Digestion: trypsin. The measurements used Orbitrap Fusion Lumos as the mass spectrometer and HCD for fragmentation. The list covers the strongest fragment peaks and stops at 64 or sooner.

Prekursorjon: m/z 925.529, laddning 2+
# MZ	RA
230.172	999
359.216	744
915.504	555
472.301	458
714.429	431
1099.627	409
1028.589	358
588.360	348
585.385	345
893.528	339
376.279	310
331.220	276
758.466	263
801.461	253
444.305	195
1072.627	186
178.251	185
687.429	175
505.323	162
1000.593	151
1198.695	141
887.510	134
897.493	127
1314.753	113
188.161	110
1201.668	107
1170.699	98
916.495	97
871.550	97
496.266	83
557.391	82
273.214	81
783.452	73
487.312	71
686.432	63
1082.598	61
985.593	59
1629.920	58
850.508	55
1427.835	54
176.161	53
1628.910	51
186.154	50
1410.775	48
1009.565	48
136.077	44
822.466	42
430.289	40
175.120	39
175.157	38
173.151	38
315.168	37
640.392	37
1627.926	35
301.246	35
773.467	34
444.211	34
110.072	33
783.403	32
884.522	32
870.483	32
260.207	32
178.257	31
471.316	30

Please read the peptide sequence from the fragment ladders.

For precursor m/z 925.529 and charge 2+: neutral mass 1849.043 Da.

y series, reading in from the C-terminus, initial value water plus a proton (19.018):
y1 376.279: +357.261 = K(+229.16)
y2 505.323: +129.044 = E
y ion 822.466: +317.143 = a stretch of undetermined residues
Delta (MH+ - last y): 1027.58 = a stretch of undetermined residues

b series read N-terminus first; origin at a proton (1.007):
b1 359.216: +358.209 = E with the terminal +229.16
b2 472.301: +113.085 = L/I
b3 585.385: +113.084 = L/I
b4 714.429: +129.044 = E
b5 801.461: +87.032 = S
b6 915.504: +114.043 = N
b7 1028.589: +113.085 = L/I
b8 1099.627: +71.038 = A
b9 1198.695: +99.068 = V
From the final b ion to the whole peptide (MH+ minus water): 633.35 = a stretch of undetermined residues

Joining the ladders at b 1198.695 and y 505.323: 147.04 = M(+15.99)

Result: [TMT6plex]-EILESNIAVM[Oxidation]EK[TMT6plex], 1849.027 Da (calculated). Note that the steps do not separate L from I.

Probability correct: 99%
Explained peaks: 230.172 = cleaved tag | 359.216 = b1 | 915.504 = b6 | 472.301 = b2 | 714.429 = b4 | 1099.627 = b8 | 1028.589 = b7 | 588.360 = y3-CH4SO | 585.385 = b3 | 893.528 = precursor-CH4SO^2 | 376.279 = y1 | 331.220 = a1 | 758.466 = y5-CH4SO | 801.461 = b5 | 444.305 = a2 | 1072.627 = y8-CH4SO | 687.429 = y4-CH4SO | 505.323 = y2 | 1000.593 = a7 | 1198.695 = b9 | 887.510 = a6 | 897.493 = b6-H2O | 1314.753 = y10-CH4SO | 1201.668 = y9-CH4SO | 1170.699 = a9 | 871.550 = y6-CH4SO | 557.391 = a3 | 783.452 = b5-H2O | 487.312 = y2-H2O | 686.432 = a4 | 1082.598 = b8-NH3 | 985.593 = y7-CH4SO | 1427.835 = y11-CH4SO | 1410.775 = b11-CH4SO | 822.466 = y5 | 315.168 = internal SNI | 773.467 = a5 | 444.211 = internal LESN